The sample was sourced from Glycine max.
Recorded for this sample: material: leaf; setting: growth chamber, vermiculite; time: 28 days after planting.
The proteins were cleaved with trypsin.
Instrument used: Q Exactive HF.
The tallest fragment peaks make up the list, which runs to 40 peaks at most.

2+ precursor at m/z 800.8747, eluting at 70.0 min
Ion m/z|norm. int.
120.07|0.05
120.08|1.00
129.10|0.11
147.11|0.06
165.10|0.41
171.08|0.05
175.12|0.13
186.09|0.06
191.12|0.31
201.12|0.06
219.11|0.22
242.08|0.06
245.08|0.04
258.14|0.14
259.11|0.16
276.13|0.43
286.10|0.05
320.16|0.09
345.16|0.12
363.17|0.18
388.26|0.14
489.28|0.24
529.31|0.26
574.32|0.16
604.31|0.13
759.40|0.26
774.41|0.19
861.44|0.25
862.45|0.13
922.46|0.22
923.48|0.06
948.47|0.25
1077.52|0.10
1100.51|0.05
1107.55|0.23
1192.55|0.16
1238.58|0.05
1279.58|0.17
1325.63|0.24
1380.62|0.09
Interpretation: FQSMGQYGQGELQK
ID confidence: 99%
Modifications: none; Error: -0.2 ppm; Cleavages seen: 8 of 13; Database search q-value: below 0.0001; Organism: Glycine max; Precursor neutral mass: 1599.735 Da
Explained peaks: 120.08 is imm(F), 276.13 is b2, 759.40 is y7, 1325.63 is y12, 1107.55 is y10, 922.46 is y8, 363.17 is b3, 574.32 is y5, 259.11 is b2-17, 388.26 is y3, 258.14 is y2-17, 345.16 is b3-18, 129.10 is y1-18, 186.09 is internal-GQ, 147.11 is y1, 1238.58 is y11